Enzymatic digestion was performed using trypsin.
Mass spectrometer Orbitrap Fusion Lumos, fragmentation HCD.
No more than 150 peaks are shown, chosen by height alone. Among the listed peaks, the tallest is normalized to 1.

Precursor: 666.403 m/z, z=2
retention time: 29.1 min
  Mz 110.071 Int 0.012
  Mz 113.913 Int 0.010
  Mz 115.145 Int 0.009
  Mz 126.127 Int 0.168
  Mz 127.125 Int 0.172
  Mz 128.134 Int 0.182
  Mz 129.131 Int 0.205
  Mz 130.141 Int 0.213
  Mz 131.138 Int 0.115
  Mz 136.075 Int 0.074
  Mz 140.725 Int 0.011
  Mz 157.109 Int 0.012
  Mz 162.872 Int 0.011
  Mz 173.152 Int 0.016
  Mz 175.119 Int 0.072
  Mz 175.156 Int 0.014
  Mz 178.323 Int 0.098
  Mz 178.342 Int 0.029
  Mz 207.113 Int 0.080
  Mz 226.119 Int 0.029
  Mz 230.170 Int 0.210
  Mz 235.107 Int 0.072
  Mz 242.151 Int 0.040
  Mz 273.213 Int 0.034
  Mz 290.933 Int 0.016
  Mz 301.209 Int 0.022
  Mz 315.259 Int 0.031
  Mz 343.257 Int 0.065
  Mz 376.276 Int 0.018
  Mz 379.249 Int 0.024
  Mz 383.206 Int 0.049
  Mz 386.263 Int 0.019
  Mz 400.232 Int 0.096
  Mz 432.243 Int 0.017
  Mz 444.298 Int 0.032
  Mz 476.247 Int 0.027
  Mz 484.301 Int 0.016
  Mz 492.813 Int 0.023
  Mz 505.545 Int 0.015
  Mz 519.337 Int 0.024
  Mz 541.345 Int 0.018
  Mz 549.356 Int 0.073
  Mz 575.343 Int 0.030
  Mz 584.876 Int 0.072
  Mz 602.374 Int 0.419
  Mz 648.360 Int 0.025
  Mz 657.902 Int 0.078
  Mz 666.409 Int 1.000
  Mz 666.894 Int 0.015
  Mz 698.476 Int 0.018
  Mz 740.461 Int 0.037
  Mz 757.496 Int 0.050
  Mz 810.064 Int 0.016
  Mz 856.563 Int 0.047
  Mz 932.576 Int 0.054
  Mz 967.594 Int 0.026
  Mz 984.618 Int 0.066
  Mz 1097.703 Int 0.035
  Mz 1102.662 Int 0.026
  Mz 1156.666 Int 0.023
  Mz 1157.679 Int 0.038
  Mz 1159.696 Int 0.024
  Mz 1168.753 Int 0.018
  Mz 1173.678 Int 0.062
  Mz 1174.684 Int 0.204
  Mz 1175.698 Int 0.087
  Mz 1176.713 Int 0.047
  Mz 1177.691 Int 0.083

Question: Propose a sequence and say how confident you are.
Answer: YALQVK[TMT6plex]PQR (confident, 99%)

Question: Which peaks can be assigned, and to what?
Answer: tag reporter (126.127), tag reporter (127.125), tag reporter (128.134), tag reporter (129.131), tag reporter (130.141), tag reporter (131.138), imm Y (136.075), y1-H2O (157.109), y1 (175.119), a2 (207.113), tag ion (230.170), b2 (235.107), y4++ (379.249), y3-NH3 (383.206), y3 (400.232), b4 (476.247), y6-NH3++ (484.301), y6++ (492.813), y7++ (549.356), y8++ (584.876), p-NH3++ (657.902), p++ (666.409), int. LQVK[TMT6plex] (698.476), y4-NH3 (740.461), y4 (757.496), y5 (856.563), b6 (932.576), y6-NH3 (967.594), y6 (984.618), y7 (1097.703), b8 (1157.679), y8 (1168.753)

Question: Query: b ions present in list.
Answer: b2, b4, b6 and b8.

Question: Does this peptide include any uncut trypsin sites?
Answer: None present.

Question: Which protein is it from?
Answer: Elongation factor-like GTPase 1 (EFL1, Q7Z2Z2), residues 971 to 979.

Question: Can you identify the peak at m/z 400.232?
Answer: Peak at m/z 400.232, assigned y3: the last 3 residues (PQR), charge 1+.